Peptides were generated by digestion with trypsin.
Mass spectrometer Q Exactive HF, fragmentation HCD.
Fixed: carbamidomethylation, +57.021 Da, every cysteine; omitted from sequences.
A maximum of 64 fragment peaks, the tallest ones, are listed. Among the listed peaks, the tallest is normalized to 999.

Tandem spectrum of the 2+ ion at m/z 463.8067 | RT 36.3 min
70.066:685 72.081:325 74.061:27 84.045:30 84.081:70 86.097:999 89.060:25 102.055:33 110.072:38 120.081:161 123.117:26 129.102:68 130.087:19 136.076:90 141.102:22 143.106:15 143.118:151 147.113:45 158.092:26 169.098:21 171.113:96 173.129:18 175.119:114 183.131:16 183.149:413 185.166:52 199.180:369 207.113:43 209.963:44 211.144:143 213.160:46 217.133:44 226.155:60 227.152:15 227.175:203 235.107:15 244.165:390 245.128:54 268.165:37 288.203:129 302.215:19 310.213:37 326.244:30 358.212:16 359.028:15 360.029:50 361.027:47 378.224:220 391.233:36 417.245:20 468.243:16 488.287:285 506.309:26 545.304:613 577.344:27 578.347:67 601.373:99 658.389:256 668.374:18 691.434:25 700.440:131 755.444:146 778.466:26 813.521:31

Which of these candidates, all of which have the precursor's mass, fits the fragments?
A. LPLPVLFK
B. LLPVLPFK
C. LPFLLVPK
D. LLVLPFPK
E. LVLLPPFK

D
Matched b and y ions per candidate: 3 for A, 5 for B, 5 for C, 9 for D and 7 for E.

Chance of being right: 99%
Peak assignments: [(147.113, "y1"), (244.165, "y2"), (391.233, "y3"), (488.287, "y4"), (601.373, "y5"), (700.440, "y6"), (813.521, "y7"), (227.175, "b2"), (326.244, "b3"), (129.102, "y1-18"), (130.087, "y1-17"), (226.155, "y2-18"), (199.180, "a2"), (183.149, "int LP-28"), (185.166, "int LV-28"), (211.144, "int LP"), (213.160, "int LV"), (217.133, "int PF-28"), (245.128, "int PF"), (310.213, "int VLP"), (358.212, "int LPF"), (70.066, "Imm-P"), (72.081, "Imm-V"), (84.081, "Imm-K-17"), (86.097, "Imm-L/I"), (120.081, "Imm-F")]